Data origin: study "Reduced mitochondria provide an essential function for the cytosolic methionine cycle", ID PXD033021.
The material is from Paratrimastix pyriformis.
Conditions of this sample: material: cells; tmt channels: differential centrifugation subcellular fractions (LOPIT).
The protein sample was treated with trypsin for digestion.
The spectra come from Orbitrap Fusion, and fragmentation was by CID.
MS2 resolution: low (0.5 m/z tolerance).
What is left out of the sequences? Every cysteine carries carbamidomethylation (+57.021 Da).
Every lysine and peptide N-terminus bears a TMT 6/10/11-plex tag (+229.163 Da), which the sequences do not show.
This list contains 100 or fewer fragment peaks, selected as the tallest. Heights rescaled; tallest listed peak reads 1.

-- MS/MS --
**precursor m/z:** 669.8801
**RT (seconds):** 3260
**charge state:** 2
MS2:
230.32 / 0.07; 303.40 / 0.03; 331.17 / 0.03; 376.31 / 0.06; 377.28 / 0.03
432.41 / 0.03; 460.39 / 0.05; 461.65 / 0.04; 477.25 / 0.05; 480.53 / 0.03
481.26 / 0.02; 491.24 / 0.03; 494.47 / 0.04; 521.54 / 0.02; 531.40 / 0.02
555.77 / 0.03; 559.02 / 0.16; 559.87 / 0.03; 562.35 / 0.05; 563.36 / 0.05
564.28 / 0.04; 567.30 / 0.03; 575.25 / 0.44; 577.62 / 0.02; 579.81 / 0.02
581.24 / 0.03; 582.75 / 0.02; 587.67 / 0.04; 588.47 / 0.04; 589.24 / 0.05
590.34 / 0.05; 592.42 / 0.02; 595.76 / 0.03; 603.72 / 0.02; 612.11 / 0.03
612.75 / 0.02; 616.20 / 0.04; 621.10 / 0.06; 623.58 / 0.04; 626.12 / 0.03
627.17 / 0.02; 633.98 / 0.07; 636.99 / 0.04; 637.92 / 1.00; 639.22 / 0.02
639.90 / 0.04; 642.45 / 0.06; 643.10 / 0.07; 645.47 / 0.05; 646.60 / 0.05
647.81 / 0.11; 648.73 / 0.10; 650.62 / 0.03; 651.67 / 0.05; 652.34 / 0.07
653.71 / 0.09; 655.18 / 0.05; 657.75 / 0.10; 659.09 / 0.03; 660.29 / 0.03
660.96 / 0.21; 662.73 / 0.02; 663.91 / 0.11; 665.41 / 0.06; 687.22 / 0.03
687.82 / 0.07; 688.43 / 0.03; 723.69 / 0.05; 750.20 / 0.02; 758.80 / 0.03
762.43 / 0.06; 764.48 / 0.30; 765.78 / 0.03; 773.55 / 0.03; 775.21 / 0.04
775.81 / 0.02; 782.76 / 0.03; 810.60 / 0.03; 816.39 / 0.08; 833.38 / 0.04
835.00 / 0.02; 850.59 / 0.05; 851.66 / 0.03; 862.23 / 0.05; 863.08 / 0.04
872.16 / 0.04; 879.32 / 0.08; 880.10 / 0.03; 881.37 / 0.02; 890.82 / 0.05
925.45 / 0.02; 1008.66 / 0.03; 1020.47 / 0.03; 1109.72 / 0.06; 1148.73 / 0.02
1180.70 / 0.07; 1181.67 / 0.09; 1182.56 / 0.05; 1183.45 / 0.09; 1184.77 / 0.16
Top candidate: TEDVTSTK (confidence 99%)
PTMs: only the fixed ones | Chemical formula: C51[13C]8H101N11[15N]2O21 | Bonds covered: 5 of 7 | Protein match: DEAD-box ATP-dependent RNA helicase 6 (PAPYR_4172, A0ABQ8UKN7) | Position in protein: 86-93 | Residues whose order the peaks leave open: E2-D3, T5-S6
Ion assignments:
mz,ion
331.17,b1
376.31,y1
477.25,y2
575.25,b3
660.96,precursor-H2O 2+
665.41,y4
764.48,y5